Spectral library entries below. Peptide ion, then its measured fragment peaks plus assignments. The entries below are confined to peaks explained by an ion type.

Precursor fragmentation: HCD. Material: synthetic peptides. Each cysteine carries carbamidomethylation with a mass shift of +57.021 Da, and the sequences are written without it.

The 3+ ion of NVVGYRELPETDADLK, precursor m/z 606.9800
129.103 1 y1-H2O
147.113 1 y1
186.124 44 a2
214.119 22 b2
260.197 6 y2
313.188 6 b3
444.719 8 y8++
446.262 2 y4
600.975 1 parent-H2O+++
601.307 2 parent-NH3+++
629.240 1 int PETDAD
662.337 2 y6
725.366 3 y12++
744.873 1 y13-H2O++
753.877 36 y13++
791.385 1 y7
794.403 2 y14-H2O++
803.411 100 y14++
818.417 2 b7
888.432 8 y8
931.501 4 b8
Conf.: 99%

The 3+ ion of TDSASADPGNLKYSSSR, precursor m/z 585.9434
131.082 3 int SA-CO
136.076 2 imm Y
159.077 4 int SA
175.119 1 y1
189.087 13 a2
217.082 29 b2
246.109 1 int SAS
256.093 1 int DSA-H2O
269.124 1 int PGN
274.104 3 int DSA
286.103 7 b3-H2O
304.114 9 b3
357.141 7 b4-H2O
375.151 2 b4
382.209 1 int PGNL
436.215 3 y4
444.173 2 b5-H2O
462.184 1 b5
546.277 2 y10-NH3++
554.791 100 y10++
579.938 9 parent-H2O+++
599.279 8 y5
612.305 12 y11++
630.238 2 b7-H2O
647.823 15 y12++
682.332 1 y13-H2O++
682.835 2 y13-H2O++ M+1
691.339 58 y13++
726.858 21 y14++
761.372 5 y15-H2O++
770.374 50 y15++
818.883 2 y16-H2O++
827.888 7 y16++
840.460 2 y7
1108.575 8 y10
1223.599 1 y11
Conf.: 99%

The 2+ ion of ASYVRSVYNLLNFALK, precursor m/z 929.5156
129.102 17 y1-H2O
130.086 10 y1-NH3
147.113 31 y1
242.186 6 y2-H2O
260.197 50 y2
331.235 26 y3
333.156 9 int NFA
478.305 20 y4
577.309 25 b5
592.345 31 y5
633.845 11 b11++
682.358 5 b12-NH3++
690.872 36 b12++
705.433 10 y6
755.890 11 b13-NH3++
763.402 11 b7
764.400 82 b13++
790.912 9 b14-H2O++
791.407 22 b14-NH3++
799.920 48 b14++
856.464 16 b15++
885.490 6 y15-NH3++
920.500 48 parent-H2O++
921.009 100 parent-NH3++
926.485 15 b8
932.564 9 y8
1040.521 10 b9
1095.615 9 y9
1153.590 22 b10
1266.679 30 b11
1380.704 20 b12
1527.790 15 b13
1598.826 33 b14
1711.908 25 b15
Conf.: 99%

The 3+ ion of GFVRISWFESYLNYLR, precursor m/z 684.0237
102.055 8 imm E
120.081 69 imm F
136.076 40 imm Y
159.092 16 imm W
175.119 23 y1
177.102 10 a2
201.124 8 int IS
277.118 18 int FE
288.203 14 y2
423.735 10 b7++
451.267 17 y3
460.265 8 b4
561.790 10 b9++
565.310 93 y4
573.349 8 b5
660.383 21 b6
678.331 9 b11-NH3++
678.394 100 y5
818.462 10 a7
841.458 63 y6
846.464 55 b7
923.486 9 y14++
928.491 80 y7
993.529 38 b8
1057.530 49 y8
1122.582 33 b9
1191.593 18 b10-H2O
1204.597 8 y9
1209.604 22 b10
1372.666 13 b11
Conf.: 99%

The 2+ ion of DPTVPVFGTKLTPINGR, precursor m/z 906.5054
175.119 7 y1
197.129 5 int VP
213.086 4 b2
296.124 48 b3-H2O
314.135 35 b3
385.209 9 a4
395.193 44 b4-H2O
413.203 14 b4
556.320 10 y5
602.346 9 y11++
657.368 8 y6
700.407 97 y13++
749.942 12 y14++
770.451 10 y7
791.465 4 y15-H2O++
800.463 9 y15++
840.480 6 y16-NH3++
848.991 58 y16++
897.506 11 parent-H2O++
897.996 18 parent-NH3++
1056.620 15 y10
1203.685 12 y11
1256.693 3 b12
1302.754 4 y12
1399.807 100 y13
Conf.: 99%